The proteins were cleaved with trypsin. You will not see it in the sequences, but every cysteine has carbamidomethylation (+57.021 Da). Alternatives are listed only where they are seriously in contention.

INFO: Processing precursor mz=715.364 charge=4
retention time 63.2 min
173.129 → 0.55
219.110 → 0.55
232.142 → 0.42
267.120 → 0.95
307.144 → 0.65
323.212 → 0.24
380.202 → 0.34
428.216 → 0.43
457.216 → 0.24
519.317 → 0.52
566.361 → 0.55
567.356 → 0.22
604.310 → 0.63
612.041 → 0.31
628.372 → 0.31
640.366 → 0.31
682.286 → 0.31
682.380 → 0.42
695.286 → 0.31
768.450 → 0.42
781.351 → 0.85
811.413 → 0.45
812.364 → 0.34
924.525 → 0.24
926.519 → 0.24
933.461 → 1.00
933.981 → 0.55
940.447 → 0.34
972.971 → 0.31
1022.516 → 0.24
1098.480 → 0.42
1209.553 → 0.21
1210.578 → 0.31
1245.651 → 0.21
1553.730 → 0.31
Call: YMATSQVLVPSKDVLQGTEEYLVCK
Confidence: 90%
Elemental formula: C126H204N30O41S2 | Share of listed intensity explained: 40%
Peak annotations:
173.129 → 0.55 (unknown)
219.110 → 0.55 (unknown)
232.142 → 0.42 (unknown)
267.120 → 0.95 (a2)
307.144 → 0.65 (y2)
323.212 → 0.24 (unknown)
380.202 → 0.34 (unknown)
428.216 → 0.43 (internal PSKD)
457.216 → 0.24 (unknown)
519.317 → 0.52 (unknown)
566.361 → 0.55 (unknown)
567.356 → 0.22 (unknown)
604.310 → 0.63 (unknown)
612.041 → 0.31 (unknown)
628.372 → 0.31 (unknown)
640.366 → 0.31 (internal PSKDVL)
682.286 → 0.31 (b6)
682.380 → 0.42 (unknown)
695.286 → 0.31 (unknown)
768.450 → 0.42 (unknown)
781.351 → 0.85 (b7)
811.413 → 0.45 (y6)
812.364 → 0.34 (unknown)
924.525 → 0.24 (unknown)
926.519 → 0.24 (unknown)
933.461 → 1.00 (y16²⁺)
933.981 → 0.55 (unknown)
940.447 → 0.34 (y7)
972.971 → 0.31 (unknown)
1022.516 → 0.24 (unknown)
1098.480 → 0.42 (unknown)
1209.553 → 0.21 (y10-NH3)
1210.578 → 0.31 (unknown)
1245.651 → 0.21 (unknown)
1553.730 → 0.31 (y13)